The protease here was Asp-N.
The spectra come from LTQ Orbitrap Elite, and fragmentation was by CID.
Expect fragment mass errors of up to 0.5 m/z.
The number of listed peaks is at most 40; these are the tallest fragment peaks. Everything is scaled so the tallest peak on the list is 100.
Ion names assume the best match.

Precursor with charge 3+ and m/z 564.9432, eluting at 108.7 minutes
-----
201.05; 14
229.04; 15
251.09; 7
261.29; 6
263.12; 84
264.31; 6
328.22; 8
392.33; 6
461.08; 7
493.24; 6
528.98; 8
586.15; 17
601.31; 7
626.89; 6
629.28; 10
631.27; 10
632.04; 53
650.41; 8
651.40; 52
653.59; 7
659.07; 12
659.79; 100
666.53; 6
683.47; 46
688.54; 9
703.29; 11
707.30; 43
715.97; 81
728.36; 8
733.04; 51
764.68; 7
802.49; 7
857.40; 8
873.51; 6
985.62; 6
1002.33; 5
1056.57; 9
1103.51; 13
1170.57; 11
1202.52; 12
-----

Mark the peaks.
263.12 y2 +PF, 392.33 y3 +E, 683.47 y12^2+, 733.04 y13^2+ +V, 229.04 b2 +DL, 328.22 b3 +V, 629.28 b6 +TEA, 728.36 b7 +V, 857.40 b8 +E, 985.62 b9 +K, 493.24 b9^2+, 1056.57 b10 +A, 528.98 b10^2+, 1170.57 b11 +N, 586.15 b11^2+, 651.40 b12^2+ +M, 715.97 b13^2+ +E, 764.68 b14^2+ +P, 201.05 a2, 601.31 a6, 707.30 b13-18^2+ or b13-17^2+

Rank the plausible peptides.
DLVTEAVEKANMEPF
Probability: 99%

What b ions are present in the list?
b2, b3, b6, b7, b8, b9, b10, b11, b12, b13 and b14.

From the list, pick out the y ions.
y2, y3, y12 and y13.

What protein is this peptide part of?
Heat shock protein 70 homolog C57A7.12 (SPAC57A7.12, P87142), residues 339 to 353; it is shared, with other genes numbering 1.